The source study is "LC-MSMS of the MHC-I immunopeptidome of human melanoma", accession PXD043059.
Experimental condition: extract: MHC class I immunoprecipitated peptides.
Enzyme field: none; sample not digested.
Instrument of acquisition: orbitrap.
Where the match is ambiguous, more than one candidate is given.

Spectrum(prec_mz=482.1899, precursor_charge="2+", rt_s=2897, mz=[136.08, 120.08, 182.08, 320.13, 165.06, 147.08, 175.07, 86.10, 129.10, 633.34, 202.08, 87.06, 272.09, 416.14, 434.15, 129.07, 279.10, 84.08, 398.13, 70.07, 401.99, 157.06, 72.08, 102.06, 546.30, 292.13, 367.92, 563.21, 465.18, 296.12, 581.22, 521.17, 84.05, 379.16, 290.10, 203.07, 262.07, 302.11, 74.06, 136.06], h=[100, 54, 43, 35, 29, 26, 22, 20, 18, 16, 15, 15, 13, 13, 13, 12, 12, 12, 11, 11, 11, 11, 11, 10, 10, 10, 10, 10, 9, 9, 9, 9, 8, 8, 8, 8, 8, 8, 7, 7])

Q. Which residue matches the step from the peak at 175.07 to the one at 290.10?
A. The difference is 115.03, which corresponds to aspartate (D), residue mass 115.03.

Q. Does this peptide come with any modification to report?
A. No.

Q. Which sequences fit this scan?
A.
1. SSDSGFSNY: 0.99

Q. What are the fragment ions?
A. 136.08 immonium Y; 120.08 immonium F; 182.08 y1; 147.08 a2; 175.07 b2; 202.08 int(SN); 87.06 immonium N; 272.09 b3-H2O; 416.14 b5-H2O; 434.15 b5; 279.10 y2-NH3; 157.06 b2-H2O; 292.13 int(SGF); 563.21 b6-H2O; 296.12 y2; 581.22 b6; 379.16 int(SGFS); 290.10 b3; 203.07 int(SD)

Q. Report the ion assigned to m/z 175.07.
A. The peak at m/z 175.07 is b2: the first 2 residues (SS), charge 1+.

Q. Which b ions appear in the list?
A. b2, b3, b5 and b6.

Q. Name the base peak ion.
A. m/z 136.08 is identified as immonium Y, representing the immonium ion of tyrosine.